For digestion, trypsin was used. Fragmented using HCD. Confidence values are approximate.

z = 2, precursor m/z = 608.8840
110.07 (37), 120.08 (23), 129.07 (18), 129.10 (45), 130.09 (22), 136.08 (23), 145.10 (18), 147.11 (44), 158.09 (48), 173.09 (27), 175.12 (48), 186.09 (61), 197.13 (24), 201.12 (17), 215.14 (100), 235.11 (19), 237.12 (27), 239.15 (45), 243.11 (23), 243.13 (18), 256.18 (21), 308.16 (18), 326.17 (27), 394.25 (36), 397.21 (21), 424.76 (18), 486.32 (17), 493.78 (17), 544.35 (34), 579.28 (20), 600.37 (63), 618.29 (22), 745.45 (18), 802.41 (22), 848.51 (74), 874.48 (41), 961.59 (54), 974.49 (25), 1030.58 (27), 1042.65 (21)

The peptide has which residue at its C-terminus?
R, that is, arginine.

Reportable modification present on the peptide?
Nope.

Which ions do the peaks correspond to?
175.12: y1; 848.51: y8; 424.76: y8++; 961.59: y9; 256.18: b2; 394.25: b7++; 486.32: b9++; 1042.65: b10; 158.09: y1-NH3; 239.15: b2-NH3; 600.37: parent-NH3++; 110.07: imm. H

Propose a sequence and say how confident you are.
#1 VRLPALHIAAR | 98%

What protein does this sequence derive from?
Ankyrin-1 (ANK1, P16157, Homo sapiens), residues 172 to 182; number of other genes with the same peptide: 5.